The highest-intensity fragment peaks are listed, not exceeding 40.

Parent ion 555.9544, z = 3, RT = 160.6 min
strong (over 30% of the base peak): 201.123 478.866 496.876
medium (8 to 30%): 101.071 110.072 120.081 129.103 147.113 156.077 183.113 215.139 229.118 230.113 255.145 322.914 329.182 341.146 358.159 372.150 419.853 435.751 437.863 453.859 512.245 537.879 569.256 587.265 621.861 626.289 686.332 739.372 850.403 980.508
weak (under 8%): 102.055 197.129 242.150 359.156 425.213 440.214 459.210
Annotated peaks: {"y1": 156.077, "y2": 255.145, "y4": 512.245, "y5": 626.289, "y6": 739.372, "y8": 980.508, "b2": 229.118, "b3": 358.159, "b4": 459.210, "b5": 587.265, "b6": 686.332, "y7-NH3": 850.403, "y7-H2O++": 425.213, "b5-H2O": 569.256, "a2": 201.123, "internal-TQ": 230.113, "internal-IQ": 242.150, "internal-TQV": 329.182, "internal-ETQ-H2O": 341.146, "internal-ETQ": 359.156, "internal-NEQ": 372.150, "imm. Q": 101.071, "imm. E": 102.055, "imm. H": 110.072}
Proposed peptides:
  DLETQVIQLNEQVH (prob. 99%)
Chemical formula: C71H116N20O26
Calculated monoisotopic mass: 1664.8370 Da
Error: +2.6 ppm
Share of listed intensity explained: 53%
Protein: Microtubule-associated protein RP/EB family member 2 (MAPRE2, Q15555)
Protein positions: 239-252
Protein's organism: Homo sapiens
Neutral mass: 1664.841 Da

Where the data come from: Sample origin: Homo sapiens. Sample conditions: material: colorectal tissue, microdissected cells (FFPE); clinical group: cancer. The technique used to fragment the peptides was HCD.